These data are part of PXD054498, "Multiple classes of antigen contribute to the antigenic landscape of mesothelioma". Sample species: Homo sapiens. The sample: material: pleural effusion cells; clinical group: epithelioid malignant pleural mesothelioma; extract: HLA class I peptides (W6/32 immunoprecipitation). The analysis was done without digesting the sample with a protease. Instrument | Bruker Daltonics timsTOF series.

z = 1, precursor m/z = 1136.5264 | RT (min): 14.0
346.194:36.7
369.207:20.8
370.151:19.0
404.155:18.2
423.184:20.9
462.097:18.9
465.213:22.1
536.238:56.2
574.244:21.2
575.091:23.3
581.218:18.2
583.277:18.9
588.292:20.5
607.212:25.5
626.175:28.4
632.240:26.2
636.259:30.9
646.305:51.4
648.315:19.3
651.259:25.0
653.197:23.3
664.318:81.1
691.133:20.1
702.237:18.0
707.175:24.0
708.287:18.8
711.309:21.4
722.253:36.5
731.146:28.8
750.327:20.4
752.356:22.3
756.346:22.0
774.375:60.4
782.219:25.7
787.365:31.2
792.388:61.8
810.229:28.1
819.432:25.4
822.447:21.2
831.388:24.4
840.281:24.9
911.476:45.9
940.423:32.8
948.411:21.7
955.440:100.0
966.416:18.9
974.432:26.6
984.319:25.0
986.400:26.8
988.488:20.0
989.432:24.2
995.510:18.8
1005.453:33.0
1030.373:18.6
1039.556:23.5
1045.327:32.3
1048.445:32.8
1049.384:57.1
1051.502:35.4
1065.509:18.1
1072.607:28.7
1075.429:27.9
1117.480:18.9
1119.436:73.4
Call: VAYDSKQYY (firm)
PTMs: none
Error: +0.5 ppm
Explained intensity: 24%
Cleavages seen: 5 of 8
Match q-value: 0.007
Protein: Zinc finger RNA-binding protein (ZFR, Q96KR1)
Residues: 153-161
Protein's organism: Homo sapiens
Neutral mass: 1135.519 Da
Stretches of unproven order: V1-A2, Y3-S5
Marked peaks: b5 (536.238), y4-H2O (583.277), b6-H2O (646.305), b6 (664.318), b7-H2O (774.375), b7 (792.388), y7-H2O (948.411), b8 (955.440), y7 (966.416)